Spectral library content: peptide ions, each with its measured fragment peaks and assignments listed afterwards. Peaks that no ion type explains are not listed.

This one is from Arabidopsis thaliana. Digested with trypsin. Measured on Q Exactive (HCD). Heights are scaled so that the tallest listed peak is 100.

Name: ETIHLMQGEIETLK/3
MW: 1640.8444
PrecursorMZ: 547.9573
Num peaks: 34
101.071 21 immonium Q
102.055 25 a1
104.053 22 immonium M
110.072 22 immonium H
129.102 20 y1-H2O
130.087 12 y1-NH3
147.113 30 y1
187.070 8 int. GE
187.144 12 int. TI-CO
197.127 9 int. TI-H2O
213.086 9 b2-H2O
215.139 17 int. TI
223.155 6 int. IH-CO
243.133 12 int. EI
251.151 16 int. IH
260.197 17 y2
300.154 7 int. GEI
326.174 11 b3-H2O
344.181 13 b3
361.245 33 y3
450.244 9 y8-H2O^2+
463.230 93 b4-H2O
472.280 17 y4-H2O
481.241 12 b4
490.288 41 y4
576.315 100 b5-H2O
594.329 14 b5
603.373 41 y5
707.358 41 b6-H2O
732.416 11 y6
789.438 57 y7
835.417 9 b7-H2O
892.437 9 b8-H2O
900.468 16 y8-NH3
Confidence: 99%